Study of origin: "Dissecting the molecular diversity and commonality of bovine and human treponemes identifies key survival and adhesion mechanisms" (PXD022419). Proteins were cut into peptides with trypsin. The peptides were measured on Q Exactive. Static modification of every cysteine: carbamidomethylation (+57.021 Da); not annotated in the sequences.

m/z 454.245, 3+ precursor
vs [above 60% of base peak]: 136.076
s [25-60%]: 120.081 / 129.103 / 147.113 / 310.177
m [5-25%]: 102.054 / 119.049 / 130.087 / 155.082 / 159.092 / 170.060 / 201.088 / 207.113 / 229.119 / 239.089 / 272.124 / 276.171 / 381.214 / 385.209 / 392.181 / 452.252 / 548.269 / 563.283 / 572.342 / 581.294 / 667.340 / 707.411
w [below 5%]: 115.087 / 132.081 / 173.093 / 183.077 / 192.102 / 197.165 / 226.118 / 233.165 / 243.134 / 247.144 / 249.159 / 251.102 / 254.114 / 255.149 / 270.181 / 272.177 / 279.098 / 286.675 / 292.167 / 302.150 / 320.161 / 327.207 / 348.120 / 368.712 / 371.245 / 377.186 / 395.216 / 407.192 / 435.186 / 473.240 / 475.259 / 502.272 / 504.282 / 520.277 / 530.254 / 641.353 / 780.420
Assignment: FKIDYLEAAYK (confidence 99%)
Molecular formula: C66H97N13O18 | Calculated mass: 1359.7075 Da | Matched intensity: 75% | Backbone bonds with an ion: 8 of 10 | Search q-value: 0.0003 | From protein: Aminopeptidase (TPE_0456, S5ZK53) | Neutral mass: 1359.713 Da
Fragment annotation: {"imm Y": 136.076, "y1-H2O": 129.103, "y2": 310.177, "y1": 147.113, "imm F": 120.081, "y5": 581.294, "y4": 452.252, "y3": 381.214, "y1-NH3": 130.087, "imm E": 102.054, "EA internal": 201.088, "b5": 667.340, "y5-H2O": 563.283, "EAA internal": 272.124, "b2": 276.171, "ID internal": 229.119, "IDY internal": 392.181, "LEAA internal": 385.209, "b4": 504.282, "EA-H2O internal": 183.077, "EAA-H2O internal": 254.114, "KIDY internal": 520.277, "EA-CO internal": 173.093, "y2-H2O": 292.167, "EAAY internal": 435.186, "DY internal": 279.098, "DY-CO internal": 251.102, "b3-H2O": 371.245, "LE internal": 243.134}